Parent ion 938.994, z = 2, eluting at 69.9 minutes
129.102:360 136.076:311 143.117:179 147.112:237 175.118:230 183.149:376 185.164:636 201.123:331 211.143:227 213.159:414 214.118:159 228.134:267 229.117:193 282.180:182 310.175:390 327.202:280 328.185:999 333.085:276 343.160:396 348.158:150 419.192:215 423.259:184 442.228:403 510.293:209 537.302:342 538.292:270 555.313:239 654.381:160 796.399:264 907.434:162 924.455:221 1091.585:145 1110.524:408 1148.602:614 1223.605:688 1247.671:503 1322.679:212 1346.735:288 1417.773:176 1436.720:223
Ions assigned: y1 at 147.112, y2 at 310.175, y3 at 423.259, y4 at 537.302, y6 at 796.399, y7 at 924.455, y8 at 1110.524, y9 at 1223.605, y10 at 1322.679, y11 at 1436.720, b2 at 213.159, b3 at 328.185, b5 at 555.313, b6 at 654.381, y1-18 at 129.102, y7-17 at 907.434, a2 at 185.164, internal DL-28 at 201.123, internal NV at 214.118, internal LN at 228.134, internal DL at 229.117, internal LNV at 327.202, internal DLN at 343.160, internal VDLN at 442.228, Imm-Y at 136.076
Interpretation: LVDLNVIE(+57.02)QC(+57.02)VNLYK (fairly confident, 90%)
Mods: carbamidomethylation on E8 and carbamidomethylation on C10
Elemental formula: C83H137N21O26S
Monoisotopic mass: 1875.9764 Da
Cleavages seen: 12 of 14
Precursor neutral mass: 1875.973 Da

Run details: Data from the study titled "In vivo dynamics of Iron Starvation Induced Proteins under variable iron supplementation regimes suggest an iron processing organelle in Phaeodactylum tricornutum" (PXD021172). The biological source of the sample is Phaeodactylum tricornutum. Recorded for this sample: material: cells. Protease: trypsin. Instrument used: Q Exactive Plus.